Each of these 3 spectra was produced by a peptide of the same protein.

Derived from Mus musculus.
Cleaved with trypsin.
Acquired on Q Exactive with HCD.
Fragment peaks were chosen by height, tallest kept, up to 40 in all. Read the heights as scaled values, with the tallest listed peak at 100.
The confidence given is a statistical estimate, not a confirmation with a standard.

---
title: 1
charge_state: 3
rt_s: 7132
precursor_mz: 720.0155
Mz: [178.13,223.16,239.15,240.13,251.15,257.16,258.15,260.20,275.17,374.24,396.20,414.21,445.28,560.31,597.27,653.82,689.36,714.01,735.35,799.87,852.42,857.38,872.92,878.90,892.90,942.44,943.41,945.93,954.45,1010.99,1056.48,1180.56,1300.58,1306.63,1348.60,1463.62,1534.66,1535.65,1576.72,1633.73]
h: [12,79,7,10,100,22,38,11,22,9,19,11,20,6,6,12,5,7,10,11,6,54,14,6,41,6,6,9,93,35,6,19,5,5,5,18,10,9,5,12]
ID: HLYFMTRDELYEDAVQK
ID confidence: very strong, 99%
Peaks accounted for: y2 275.17, y3 374.24, y4 445.28, y5 560.31, y7 852.42, y14 2+ 872.92, y15 2+ 954.45, y16 2+ 1010.99, b2 251.15, b3 414.21, b9 2+ 597.27, b10 1306.63, b10 2+ 653.82, b11 2+ 735.35, b12 2+ 799.87, b13 2+ 857.38, b14 2+ 892.90, b15 2+ 942.44, y2-H2O 257.16, y2-NH3 258.15, y15-NH3 2+ 945.93, b3-H2O 396.20, a2 223.16, parent-H2O 3+ 714.01

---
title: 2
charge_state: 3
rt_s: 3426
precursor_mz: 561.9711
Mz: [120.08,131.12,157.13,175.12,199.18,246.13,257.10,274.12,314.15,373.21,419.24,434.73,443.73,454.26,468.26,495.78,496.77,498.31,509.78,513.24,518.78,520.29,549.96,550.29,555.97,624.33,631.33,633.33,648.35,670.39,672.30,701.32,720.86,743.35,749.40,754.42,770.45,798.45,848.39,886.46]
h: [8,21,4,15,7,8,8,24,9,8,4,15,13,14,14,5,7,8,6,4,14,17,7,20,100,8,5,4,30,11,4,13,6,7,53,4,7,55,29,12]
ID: LIRDATQHTQTLMR
ID confidence: very strong, 99%
Peaks accounted for: y1 175.12, y3 419.24, y4 520.29, y5 648.35, y6 749.40, y7 886.46, y7 2+ 443.73, b4 498.31, b6 670.39, b7 798.45, b8 2+ 468.26, b9 2+ 518.78, b11 2+ 633.33, y5-NH3 631.33, y7-H2O 2+ 434.73, y12-NH3 2+ 720.86, b9-H2O 2+ 509.78, b11-H2O 2+ 624.33, a2 199.18, a7 770.45, parent-H2O 3+ 555.97

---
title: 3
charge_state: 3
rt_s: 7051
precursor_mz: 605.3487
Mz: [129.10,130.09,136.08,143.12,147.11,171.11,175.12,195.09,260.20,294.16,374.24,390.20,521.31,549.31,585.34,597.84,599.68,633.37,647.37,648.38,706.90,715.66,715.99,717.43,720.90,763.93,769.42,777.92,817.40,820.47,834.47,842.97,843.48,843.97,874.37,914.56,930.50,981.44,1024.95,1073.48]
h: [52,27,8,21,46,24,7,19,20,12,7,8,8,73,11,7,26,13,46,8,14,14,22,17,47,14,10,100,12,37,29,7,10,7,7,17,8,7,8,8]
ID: RVESLIQRDPVFNLK
ID confidence: very strong, 99%
Peaks accounted for: y1 147.11, y2 260.20, y3 374.24, y4 521.31, y6 717.43, b5 585.34, b9 2+ 549.31, b10 2+ 597.84, b11 2+ 647.37, b12 2+ 720.90, b13 2+ 777.92, b14 2+ 834.47, y1-H2O 129.10, y1-NH3 130.09, y12-NH3 2+ 706.90, y14-H2O 2+ 820.47, b13-NH3 2+ 769.42, parent-NH3 3+ 599.68

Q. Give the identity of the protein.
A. Peroxisomal acyl-coenzyme A oxidase 2 (Acox2, Q9QXD1).

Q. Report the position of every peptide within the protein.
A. RVESLIQRDPVFNLK (52-66), HLYFMTRDELYEDAVQK (67-83), LIRDATQHTQTLMR (510-523).

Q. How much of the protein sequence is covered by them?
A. 7% of the sequence (46 out of 681 residues).